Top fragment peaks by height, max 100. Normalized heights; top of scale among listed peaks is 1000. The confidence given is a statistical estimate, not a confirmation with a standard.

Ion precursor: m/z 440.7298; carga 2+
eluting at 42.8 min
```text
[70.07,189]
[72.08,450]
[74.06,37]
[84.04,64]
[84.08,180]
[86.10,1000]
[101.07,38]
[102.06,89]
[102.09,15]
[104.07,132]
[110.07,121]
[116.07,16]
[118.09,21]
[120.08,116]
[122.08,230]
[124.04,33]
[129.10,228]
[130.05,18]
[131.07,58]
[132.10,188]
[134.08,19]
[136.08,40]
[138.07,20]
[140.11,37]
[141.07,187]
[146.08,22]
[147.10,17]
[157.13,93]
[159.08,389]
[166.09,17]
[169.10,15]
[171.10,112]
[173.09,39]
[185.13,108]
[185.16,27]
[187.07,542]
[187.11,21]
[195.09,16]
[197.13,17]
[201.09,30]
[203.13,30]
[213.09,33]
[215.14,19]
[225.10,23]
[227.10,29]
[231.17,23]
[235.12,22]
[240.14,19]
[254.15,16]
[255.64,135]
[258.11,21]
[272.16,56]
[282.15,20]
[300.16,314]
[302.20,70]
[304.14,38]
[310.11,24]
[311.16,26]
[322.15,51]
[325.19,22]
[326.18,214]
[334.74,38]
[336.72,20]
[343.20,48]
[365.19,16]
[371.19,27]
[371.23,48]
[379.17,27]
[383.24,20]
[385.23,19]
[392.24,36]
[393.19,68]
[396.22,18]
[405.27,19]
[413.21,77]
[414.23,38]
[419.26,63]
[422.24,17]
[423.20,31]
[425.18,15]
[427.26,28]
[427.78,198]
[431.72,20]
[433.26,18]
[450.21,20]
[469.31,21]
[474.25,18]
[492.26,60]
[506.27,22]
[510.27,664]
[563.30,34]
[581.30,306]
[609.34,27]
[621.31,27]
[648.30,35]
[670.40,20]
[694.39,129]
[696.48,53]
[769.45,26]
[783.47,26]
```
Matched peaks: 132.10 = y(1) +L, 326.18 = y(3) +HG, 413.21 = y(4) +S, 510.27 = y(5) +P, 255.64 = y(5)^2+, 581.30 = y(6) +A, 694.39 = y(7) +L, 187.07 = b(2) +GE, 300.16 = b(3) +L, 371.19 = b(4) +A, 492.26 = y(5)-18, 563.30 = y(6)-18, 282.15 = b(3)-18, 159.08 = a(2), 272.16 = a(3), 343.20 = a(4), 431.72 = parent-18^2+, 157.13 = int(LA-28), 169.10 = int(AP), 185.13 = int(LA), 195.09 = int(HG), 225.10 = int(SH), 304.14 = int(PSH-18), 322.15 = int(PSH), 379.17 = int(PSHG), 393.19 = int(APSH), 70.07 = imm(P), 84.04 = imm(E-18), 86.10 = imm(L/I), 102.06 = imm(E), 110.07 = imm(H)
Peptide: GELAPSHGL
Confidence in the match: 99%
Lower-ranked matches: none found
PTMs: none
Formula: C38H61N11O13
Theoretical neutral mass: 879.4450 Da
Bond coverage: 6 of 8
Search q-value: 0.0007
Neutral mass: 879.445 Da

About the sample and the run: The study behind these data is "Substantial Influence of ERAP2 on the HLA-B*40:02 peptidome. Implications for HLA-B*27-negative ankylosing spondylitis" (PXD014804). Organism: Homo sapiens. Sample conditions: strain: HMy2.C1R transfected with HLA-B*40:02; material: B lymphoblastoid cells; extract: HLA class I-bound peptides (W6/32 immunoaffinity, acid elution). These peptides were analyzed without prior protease digestion. Instrument used: Q Exactive. Fragmentation used: HCD.